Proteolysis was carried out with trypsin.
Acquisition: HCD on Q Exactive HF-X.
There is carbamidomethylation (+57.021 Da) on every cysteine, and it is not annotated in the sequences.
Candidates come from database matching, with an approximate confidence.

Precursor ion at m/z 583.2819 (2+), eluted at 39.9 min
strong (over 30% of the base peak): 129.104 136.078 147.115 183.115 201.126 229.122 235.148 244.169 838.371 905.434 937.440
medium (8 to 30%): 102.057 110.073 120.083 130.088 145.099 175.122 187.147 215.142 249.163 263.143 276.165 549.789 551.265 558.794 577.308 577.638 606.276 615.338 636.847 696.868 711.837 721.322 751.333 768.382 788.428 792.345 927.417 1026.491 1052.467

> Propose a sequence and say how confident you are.
1) LDVSSDESWK (very strong, 99%)

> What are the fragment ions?
147.115,y1
751.333,y6
838.371,y7
937.440,y8
1052.467,y9
229.122,b2
129.104,y1-H2O
130.088,y1-NH3
201.126,a2
102.057,imm(E)

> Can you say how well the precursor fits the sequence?
Using the theoretical m/z of 583.2722, one obtains an error of +16.6 ppm.

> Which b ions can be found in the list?
b2.